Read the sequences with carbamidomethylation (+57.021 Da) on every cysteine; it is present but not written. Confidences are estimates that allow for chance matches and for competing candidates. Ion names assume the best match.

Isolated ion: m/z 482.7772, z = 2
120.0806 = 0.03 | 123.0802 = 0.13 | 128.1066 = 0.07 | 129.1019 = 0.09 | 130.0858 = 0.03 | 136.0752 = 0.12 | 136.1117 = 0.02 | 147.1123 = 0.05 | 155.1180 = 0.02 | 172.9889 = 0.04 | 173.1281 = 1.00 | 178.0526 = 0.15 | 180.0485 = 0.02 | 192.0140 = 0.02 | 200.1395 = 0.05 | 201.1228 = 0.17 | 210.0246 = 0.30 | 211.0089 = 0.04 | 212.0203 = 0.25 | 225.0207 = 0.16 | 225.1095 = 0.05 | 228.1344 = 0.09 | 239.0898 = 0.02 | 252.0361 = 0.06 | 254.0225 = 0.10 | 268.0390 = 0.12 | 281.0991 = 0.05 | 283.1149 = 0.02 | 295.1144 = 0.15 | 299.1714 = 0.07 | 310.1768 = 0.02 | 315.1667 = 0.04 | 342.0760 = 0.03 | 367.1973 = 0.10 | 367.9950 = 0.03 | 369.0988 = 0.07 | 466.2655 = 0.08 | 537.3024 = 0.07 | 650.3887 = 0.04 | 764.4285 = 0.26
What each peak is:
129.1019	y1-H2O
130.0858	y1-NH3
136.0752	immonium Y
147.1123	y1
173.1281	a2
200.1395	internal NL-CO
201.1228	b2
228.1344	internal NL
299.1714	internal NLA
310.1768	y2
315.1667	b3
367.1973	y3
466.2655	y4
537.3024	y5
650.3887	y6
764.4285	y7
Candidate: TVNLAVGYK
Confidence: 0.99
Theoretical neutral mass: 963.5389 Da; Precursor mass error: +0.9 ppm; Share of listed intensity explained: 54%; Cleavages seen: 7 of 8; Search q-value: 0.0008; Measured neutral mass: 963.540 Da

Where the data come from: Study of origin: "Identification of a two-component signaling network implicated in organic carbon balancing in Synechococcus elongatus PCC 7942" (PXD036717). Species: Synechococcus elongatus PCC 7942 = FACHB-805. Conditions of this sample: strain: PCC 7942; material: cells; genotype: sucrose export strain (CscB-SPS); extract: streptavidin-enriched biotinylated proteins; comparison: ManS-APEX2 bait versus parent strain without fusion. The enzyme used for digestion was trypsin. Mass spectrometer used: Q Exactive. Charge deconvolution was applied to those fragments whose charge was readable.